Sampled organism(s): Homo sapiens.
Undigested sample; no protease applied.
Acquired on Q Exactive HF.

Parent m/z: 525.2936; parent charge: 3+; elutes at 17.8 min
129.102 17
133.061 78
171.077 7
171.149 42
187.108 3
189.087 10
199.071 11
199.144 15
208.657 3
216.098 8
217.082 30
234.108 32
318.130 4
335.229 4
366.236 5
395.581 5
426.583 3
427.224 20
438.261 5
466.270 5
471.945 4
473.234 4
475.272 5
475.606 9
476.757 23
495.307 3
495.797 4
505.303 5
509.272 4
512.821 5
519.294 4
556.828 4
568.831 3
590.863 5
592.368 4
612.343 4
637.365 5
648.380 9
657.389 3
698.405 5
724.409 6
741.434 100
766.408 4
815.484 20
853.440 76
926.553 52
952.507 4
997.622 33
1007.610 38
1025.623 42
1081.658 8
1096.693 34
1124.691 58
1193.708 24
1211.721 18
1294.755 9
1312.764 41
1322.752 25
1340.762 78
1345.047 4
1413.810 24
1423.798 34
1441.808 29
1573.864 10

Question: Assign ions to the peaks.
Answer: [(133.061, "y1 +N"), (234.108, "y2 +T"), (741.434, "b6"), (926.553, "b8 +GK"), (1025.623, "b9 +V"), (1124.691, "b10 +V"), (1211.721, "b11 +S"), (1340.762, "b12 +E"), (1441.808, "b13 +T"), (216.098, "y2-H2O"), (217.082, "y2-NH3"), (724.409, "b6-NH3"), (1007.610, "b9-H2O"), (1193.708, "b11-H2O"), (1322.752, "b12-H2O"), (1423.798, "b13-H2O"), (997.622, "a9"), (1096.693, "a10"), (1312.764, "a12"), (1413.810, "a13"), (519.294, "p-H2O³⁺"), (1573.864, "p"), (171.149, "int(VV-CO)"), (187.108, "int(VS)"), (199.144, "int(VV)"), (318.130, "int(SET)")]

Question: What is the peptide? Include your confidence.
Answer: TRRIVDGKVVSETN, firm

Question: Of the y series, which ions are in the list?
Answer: y1 and y2.

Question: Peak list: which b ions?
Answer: b6, b8, b9, b10, b11, b12 and b13.

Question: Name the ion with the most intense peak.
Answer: mz=741.434; ion=b6; description=the first 6 residues (TRRIVD), charge 1+

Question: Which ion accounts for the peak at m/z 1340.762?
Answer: Peak m/z 1340.762 -> b12: the first 12 residues (TRRIVDGKVVSE), charge 1+.